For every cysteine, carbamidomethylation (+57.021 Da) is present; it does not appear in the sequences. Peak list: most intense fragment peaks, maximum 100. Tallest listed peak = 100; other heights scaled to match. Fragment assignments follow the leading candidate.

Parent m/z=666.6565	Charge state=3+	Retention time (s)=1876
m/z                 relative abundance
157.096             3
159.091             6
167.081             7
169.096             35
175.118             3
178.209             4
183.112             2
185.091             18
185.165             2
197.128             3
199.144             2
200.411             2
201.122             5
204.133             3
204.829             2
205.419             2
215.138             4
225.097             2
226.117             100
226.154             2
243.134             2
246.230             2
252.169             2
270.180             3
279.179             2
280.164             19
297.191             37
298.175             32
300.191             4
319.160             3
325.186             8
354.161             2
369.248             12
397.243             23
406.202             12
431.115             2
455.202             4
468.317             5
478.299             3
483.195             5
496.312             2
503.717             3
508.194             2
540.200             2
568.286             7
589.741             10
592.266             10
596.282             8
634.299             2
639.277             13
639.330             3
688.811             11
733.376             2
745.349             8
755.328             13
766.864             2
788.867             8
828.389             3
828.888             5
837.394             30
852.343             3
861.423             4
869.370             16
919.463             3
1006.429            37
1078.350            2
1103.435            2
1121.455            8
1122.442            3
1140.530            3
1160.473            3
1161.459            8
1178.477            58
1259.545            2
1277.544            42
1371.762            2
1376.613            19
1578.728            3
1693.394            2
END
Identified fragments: 175.118 (y(1)), 406.202 (y(4)), 592.266 (y(6)), 755.328 (y(7)), 869.370 (y(8)), 1006.429 (y(9)), 503.717 (y(9)++), 1121.455 (y(10)), 1178.477 (y(11)), 589.741 (y(11)++), 1277.544 (y(12)), 639.277 (y(12)++), 1376.613 (y(13)), 688.811 (y(13)++), 745.349 (y(14)++), 788.867 (y(15)++), 837.394 (y(16)++), 169.096 (b(2)), 226.117 (b(3)), 325.186 (b(4)), 852.343 (y(8)-NH3), 1103.435 (y(10)-H2O), 1160.473 (y(11)-H2O), 1161.459 (y(11)-NH3), 1259.545 (y(12)-H2O), 828.389 (y(16)-H2O++), 828.888 (y(16)-NH3++), 297.191 (a(4)), 157.096 (int GV), 167.081 (int PS-H2O), 183.112 (int SI-H2O), 185.091 (int PS), 197.128 (int VP), 199.144 (int VV), 201.122 (int SI), 280.164 (int PSI-H2O), 298.175 (int PSI), 300.191 (int SIV), 369.248 (int IVVG), 397.243 (int VPSI), 496.312 (int PSIVV)
Best match: (+26)-AAGVPSIVVGDHNYGEGSSR (confidence 0.85)
Precursor error: -6.3 ppm
Intensity explained: 85%
Bond coverage: 15 of 19
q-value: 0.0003
Taxon: Flavobacterium johnsoniae
Precursor neutral mass: 1996.948 Da

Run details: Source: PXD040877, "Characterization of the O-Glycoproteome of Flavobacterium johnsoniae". organism=Flavobacterium johnsoniae UW101. Conditions of this sample: strain: UW101; material: soluble fraction; extract: SDS-PAGE gel bands, trypsin digest. The sample was digested using trypsin. Instrument of acquisition: Orbitrap Fusion Lumos.